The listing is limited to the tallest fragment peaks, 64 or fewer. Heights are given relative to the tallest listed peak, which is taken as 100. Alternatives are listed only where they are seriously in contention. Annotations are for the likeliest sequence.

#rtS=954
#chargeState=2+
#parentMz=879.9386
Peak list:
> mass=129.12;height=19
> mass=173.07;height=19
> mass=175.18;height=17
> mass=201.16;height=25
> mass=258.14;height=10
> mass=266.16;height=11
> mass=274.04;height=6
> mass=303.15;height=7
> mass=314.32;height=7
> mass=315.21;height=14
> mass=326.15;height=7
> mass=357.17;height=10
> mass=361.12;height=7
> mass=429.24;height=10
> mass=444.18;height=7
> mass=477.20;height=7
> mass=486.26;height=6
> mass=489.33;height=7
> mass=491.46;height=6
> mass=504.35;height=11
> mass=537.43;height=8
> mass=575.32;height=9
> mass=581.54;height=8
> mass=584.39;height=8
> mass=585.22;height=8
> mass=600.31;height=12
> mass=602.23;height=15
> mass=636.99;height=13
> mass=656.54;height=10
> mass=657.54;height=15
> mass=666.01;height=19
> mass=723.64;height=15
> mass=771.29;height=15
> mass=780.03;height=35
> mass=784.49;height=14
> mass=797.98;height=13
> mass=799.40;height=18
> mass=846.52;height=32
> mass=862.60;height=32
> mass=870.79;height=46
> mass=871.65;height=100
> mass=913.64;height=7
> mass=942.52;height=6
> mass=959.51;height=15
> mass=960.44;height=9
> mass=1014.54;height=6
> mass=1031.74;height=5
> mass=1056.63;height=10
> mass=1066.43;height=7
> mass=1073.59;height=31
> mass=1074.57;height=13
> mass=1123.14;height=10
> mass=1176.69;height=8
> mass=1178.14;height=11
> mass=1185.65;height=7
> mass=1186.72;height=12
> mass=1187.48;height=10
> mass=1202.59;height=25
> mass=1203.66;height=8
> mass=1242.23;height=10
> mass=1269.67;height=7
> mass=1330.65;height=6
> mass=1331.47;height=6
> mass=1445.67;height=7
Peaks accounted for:
173.07 a2
175.18 y1
201.16 b2
303.15 y2
314.32 b3
429.24 b4
486.26 y4-H2O
504.35 y4
537.43 y9(2+)
600.31 y5-H2O
666.01 y11(2+)
723.64 y12(2+)
780.03 y13(2+)
846.52 y7
870.79 precursor-H2O(2+)
913.64 b8
942.52 y8-NH3
959.51 y8
960.44 y8 iso1
1056.63 y9-NH3
1073.59 y9
1074.57 y9 iso1
1185.65 y10-NH3
1202.59 y10
1203.66 y10 iso1
1330.65 y11
1445.67 y12
Matches:
1. SLLDQENLNNNNSKR: very high, 99%
Modifications: none
Elemental formula: C70H119N25O28
Calculated monoisotopic mass: 1757.8656 Da
Error: -1.7 ppm
Matched intensity: 46%
Bond coverage: 10 of 14
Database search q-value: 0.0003
From protein: Protein phosphatase Slingshot homolog 1 (Ssh1, Q76I79)
Organism: Mus musculus
Precursor neutral mass: 1757.863 Da

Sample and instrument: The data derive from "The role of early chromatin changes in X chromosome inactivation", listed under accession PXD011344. organism=Mus musculus. Conditions of this sample: strain: TX1072 female embryonic stem cell line or derived clone; material: embryonic stem cell nuclear extract; extract: anti-FLAG immunoprecipitation, on-bead digest. Protein cleavage by trypsin. MS/MS on Orbitrap Fusion, fragmentation by HCD. The fragment scans are low resolution (about ±0.5 m/z).